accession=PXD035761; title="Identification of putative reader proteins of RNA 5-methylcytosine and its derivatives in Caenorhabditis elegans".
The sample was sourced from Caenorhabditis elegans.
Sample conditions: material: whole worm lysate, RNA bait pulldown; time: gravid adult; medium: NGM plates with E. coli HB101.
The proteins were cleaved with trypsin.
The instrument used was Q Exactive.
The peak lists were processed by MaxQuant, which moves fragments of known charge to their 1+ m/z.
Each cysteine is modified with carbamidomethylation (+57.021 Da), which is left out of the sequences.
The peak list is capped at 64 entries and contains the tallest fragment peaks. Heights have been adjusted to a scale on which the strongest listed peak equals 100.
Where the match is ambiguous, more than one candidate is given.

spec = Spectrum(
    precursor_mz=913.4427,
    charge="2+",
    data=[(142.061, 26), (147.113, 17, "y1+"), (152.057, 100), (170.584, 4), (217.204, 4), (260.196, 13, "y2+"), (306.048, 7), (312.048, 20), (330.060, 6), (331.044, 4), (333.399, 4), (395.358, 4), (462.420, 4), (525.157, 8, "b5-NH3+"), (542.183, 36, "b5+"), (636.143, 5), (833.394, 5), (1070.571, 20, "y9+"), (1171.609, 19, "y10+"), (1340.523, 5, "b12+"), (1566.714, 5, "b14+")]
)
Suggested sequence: [-17.0265]-QNSNDITGEHTCIILK (high, 90%)
Modified residues: cyclisation to pyroglutamate on the N-terminus
Formula: C76H124N22O28S
Share of listed intensity explained: 39%
Bonds covered: 6 of 15
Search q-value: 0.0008
Order taken from the database: Q1-D5, G8-C12